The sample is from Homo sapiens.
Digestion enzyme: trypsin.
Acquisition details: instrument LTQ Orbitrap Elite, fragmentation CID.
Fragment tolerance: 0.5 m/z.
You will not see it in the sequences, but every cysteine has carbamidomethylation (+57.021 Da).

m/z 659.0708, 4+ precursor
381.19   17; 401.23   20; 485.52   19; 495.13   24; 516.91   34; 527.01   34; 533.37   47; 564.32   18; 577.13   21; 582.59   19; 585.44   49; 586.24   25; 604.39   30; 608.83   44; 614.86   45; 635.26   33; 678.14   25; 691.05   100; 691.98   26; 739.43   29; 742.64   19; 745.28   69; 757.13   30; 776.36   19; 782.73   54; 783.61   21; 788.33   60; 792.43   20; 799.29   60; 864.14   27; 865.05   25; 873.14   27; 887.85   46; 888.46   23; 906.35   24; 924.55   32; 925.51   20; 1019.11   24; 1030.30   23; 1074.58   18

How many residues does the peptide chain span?
Number of residues: 21.

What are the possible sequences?
RDQTIRFDHVITNMNNNYEPR, probability 99%

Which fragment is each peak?
401.23: y3
495.13: b12(3+)
516.91: b8(2+)
533.37: b13(3+)
564.32: y4
585.44: b9(2+)
614.86: b15(3+)
635.26: b10(2+)
678.14: y5
691.05: b17(3+) or b11(2+)
745.28: b18(3+) or y18(3+)
788.33: y19(3+) or b19(3+)
792.43: y6
799.29: b13(2+)
888.46: y7-H2O
906.35: y7

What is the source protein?
Complement C1q subcomponent subunit B (C1QB, P02746), residues 136 to 156.